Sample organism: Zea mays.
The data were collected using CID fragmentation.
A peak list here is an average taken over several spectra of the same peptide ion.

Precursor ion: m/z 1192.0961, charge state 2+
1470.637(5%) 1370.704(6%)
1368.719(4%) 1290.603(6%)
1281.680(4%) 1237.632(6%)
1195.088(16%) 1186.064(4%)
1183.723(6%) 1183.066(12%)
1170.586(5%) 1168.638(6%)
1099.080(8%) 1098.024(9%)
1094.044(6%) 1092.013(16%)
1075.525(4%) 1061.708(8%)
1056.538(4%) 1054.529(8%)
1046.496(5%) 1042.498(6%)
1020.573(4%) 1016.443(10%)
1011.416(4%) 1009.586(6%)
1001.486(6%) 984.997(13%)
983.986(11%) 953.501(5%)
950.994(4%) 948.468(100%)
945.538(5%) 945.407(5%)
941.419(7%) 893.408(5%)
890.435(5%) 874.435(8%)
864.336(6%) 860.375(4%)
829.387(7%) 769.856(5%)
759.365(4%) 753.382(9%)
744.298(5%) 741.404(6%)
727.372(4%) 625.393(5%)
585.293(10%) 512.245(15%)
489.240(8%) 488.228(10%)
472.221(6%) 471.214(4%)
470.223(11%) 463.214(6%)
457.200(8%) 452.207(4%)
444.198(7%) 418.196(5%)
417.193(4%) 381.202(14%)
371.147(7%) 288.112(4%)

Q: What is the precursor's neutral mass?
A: 2382.178 Da, calculated as (m/z − 1.00728) × 2.

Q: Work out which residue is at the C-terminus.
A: Lysine, written K.

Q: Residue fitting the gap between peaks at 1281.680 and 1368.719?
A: A residue mass of 87.032, that of serine (S), matches the observed gap of 87.039.

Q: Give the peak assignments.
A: 381.202 (y(3)+); 512.245 (y(4)+); 753.382 (y(6)+); 953.501 (y(8)+); 1054.529 (y(9)+); 1281.680 (y(11)+); 1368.719 (y(12)+); 948.468 (y(17)++); 983.986 (y(18)++); 1092.013 (y(20)++); 417.193 (b(4)+); 488.228 (b(5)+); 585.293 (b(6)+); 829.387 (b(8)+); 470.223 (b(5)-H2O+); 1183.066 (precursor-H2O++); 288.112 (TDA internal); 457.200 (PPFD internal)

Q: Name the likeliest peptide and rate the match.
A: TVTDAPPFDASNITSLQLMFSK
Confidence: 0.99

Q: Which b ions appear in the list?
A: b4, b5, b6 and b8.